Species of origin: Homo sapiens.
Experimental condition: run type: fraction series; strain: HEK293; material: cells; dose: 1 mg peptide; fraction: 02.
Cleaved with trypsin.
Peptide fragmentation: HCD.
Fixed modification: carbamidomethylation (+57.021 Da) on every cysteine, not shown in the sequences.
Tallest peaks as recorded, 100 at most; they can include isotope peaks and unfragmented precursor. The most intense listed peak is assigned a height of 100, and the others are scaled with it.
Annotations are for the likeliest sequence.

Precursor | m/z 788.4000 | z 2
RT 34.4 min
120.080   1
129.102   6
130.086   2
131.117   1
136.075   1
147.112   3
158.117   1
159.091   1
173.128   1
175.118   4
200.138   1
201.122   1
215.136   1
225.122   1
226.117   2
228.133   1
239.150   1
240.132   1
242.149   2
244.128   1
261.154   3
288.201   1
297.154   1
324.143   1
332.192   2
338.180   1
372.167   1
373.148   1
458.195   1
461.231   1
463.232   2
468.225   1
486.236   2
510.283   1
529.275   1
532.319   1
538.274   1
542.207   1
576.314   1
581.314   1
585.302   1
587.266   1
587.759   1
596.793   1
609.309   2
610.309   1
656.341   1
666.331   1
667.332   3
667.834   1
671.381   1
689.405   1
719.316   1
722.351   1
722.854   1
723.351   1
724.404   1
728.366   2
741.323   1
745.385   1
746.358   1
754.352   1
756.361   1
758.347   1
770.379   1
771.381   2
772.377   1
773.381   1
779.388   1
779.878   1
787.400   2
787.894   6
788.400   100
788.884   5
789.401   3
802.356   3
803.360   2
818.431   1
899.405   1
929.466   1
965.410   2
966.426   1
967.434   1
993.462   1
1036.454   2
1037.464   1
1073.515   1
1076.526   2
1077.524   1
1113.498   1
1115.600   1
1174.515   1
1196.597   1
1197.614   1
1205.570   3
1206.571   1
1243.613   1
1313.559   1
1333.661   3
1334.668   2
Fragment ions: y1 +K = 147.11 | y2 +N = 261.15 | y3 +A = 332.19 | y4 +M = 463.23 | y5 +L = 576.31 | y6 +I = 689.41 | y7 +E = 818.43 | y9 +EE = 1076.53 | y10 +E = 1205.57 | y11 +K = 1333.66 | y11²⁺ = 667.33 | b2 +IQ = 242.15 | b10 = 1243.61 | y1-H2O = 129.10 | y1-NH3 = 130.09 | y2-NH3 = 244.13 | y8-H2O = 929.47 | y12-H2O²⁺ = 722.35 | b2-NH3 = 225.12 | prec-NH3²⁺ = 779.39 | y11²⁺ M+1 = 667.83 | y12-H2O²⁺ M+1 = 722.85 | y12-H2O²⁺ M+2 = 723.35 | y9 M+1 = 1077.52 | y10 M+1 = 1206.57 | y11 M+1 = 1334.67
Putative peptide: IQKEEEEILMANK picked at isotope +1
Chance of being right: 90%
Bonds covered: 10 of 12; Protein match: Angiomotin (AMOT, Q4VCS5); Protein positions: 727-739; Protein's organism: Homo sapiens; Precursor neutral mass: 1574.785 Da (M+1 peak); Residues whose order the peaks leave open: I1-Q2
Likely co-fragmented peptide: LTWHAYPEDAENK (2+), giving b2 = 215.14 | y4 = 461.23 | b4 = 538.27 | b5 = 609.31 | b6 = 772.38 | y7 = 802.36 | y9 = 1036.45 | b9 = 1113.50